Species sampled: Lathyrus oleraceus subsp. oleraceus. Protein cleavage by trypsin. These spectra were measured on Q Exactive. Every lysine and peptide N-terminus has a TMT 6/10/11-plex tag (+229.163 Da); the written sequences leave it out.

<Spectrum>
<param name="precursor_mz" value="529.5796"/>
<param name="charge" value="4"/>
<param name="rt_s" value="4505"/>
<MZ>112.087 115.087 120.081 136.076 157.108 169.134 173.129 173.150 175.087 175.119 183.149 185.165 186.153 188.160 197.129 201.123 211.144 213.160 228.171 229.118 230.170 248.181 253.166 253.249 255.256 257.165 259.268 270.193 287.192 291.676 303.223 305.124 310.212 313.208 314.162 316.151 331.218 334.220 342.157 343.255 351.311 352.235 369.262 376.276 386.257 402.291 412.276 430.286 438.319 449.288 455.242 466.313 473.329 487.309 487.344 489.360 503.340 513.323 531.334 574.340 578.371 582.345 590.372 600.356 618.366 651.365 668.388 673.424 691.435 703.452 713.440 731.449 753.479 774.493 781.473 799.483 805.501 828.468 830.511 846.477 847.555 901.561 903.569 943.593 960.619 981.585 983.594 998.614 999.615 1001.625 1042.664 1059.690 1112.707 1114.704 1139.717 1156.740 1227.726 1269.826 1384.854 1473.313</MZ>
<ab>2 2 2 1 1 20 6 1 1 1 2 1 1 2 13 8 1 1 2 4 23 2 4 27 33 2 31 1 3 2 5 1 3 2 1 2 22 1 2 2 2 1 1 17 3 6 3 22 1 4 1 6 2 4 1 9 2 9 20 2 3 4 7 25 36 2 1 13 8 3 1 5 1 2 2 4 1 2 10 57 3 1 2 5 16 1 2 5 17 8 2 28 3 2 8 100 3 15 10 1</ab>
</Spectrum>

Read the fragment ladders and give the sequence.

With a charge of 4+, the precursor at m/z 529.5796 amounts to 2114.289 Da as a neutral molecule.

y ions: C-terminus first, starting mass water plus a proton (19.018):
y1 376.276: +357.258 = K(+229.16)
y2 489.360: +113.084 = L/I
y(n) 691.435: +202.075 = a mass that would fit A + M, or C + V, or D + S
y(n) 960.619: +269.184 = a mass that would fit L/I + R
y(n) 1059.690: +99.071 = V
y(n) 1156.740: +97.050 = P
y(n) 1269.826: +113.086 = L/I
y(n) 1384.854: +115.028 = D
Beyond the last y ion, up to the whole peptide (MH+): 730.44 = a gap that this step does not resolve

The b series goes from the N-terminus, and its starting value is a proton (1.007):
b1 331.218: +330.211 = T with the terminal +229.16
b2 430.286: +99.068 = V
b3 531.334: +101.048 = T
b4 618.366: +87.032 = S
b5 731.449: +113.083 = L/I
b6 846.477: +115.028 = D

Result: TVTSLDLPV[269.184 Da][202.075 Da]LK, incomplete where a mass is shown. Each L may be isoleucine.

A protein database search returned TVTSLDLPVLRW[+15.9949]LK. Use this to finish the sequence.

269.184 = LR (calculated 269.185)
202.075 = W[+15.9949] (calculated 202.074)
Total: 2114.287 Da calculated, 2114.289 Da from the precursor.

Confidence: probable
Fragment assignments: y1 = 376.28; y2 = 489.36; y3 = 691.44; y5 = 960.62; y6 = 1059.69; y7 = 1156.74; y8 = 1269.83; y9 = 1384.85; b1 = 331.22; b2 = 430.29; b3 = 531.33; b4 = 618.37; b5 = 731.45; b6 = 846.48; y3-H2O = 673.42; y4-NH3 = 830.51; y5-NH3 = 943.59; y6-NH3 = 1042.66; y7-NH3 = 1139.72; b2-H2O = 412.28; b3-H2O = 513.32; b4-H2O = 600.36; b5-H2O = 713.44; b6-H2O = 828.47; a1 = 303.22; a2 = 402.29; a3 = 503.34; a4 = 590.37; a5 = 703.45; int PV-CO = 169.13; int VT-CO = 173.13; int LP-CO = 183.15; int VL-CO = 185.17; int PV = 197.13; int VT = 201.12; int LP = 211.14; int VL = 213.16; int LD = 229.12; int LR = 270.19; int LPV = 310.21; int SLD = 316.15; int VLR = 369.26; int PVLR = 466.31; int PVLRW[+15.9949] = 668.39; int PVLRW[+15.9949]L = 781.47; imm(R-NH3) = 112.09; intact tag = 230.17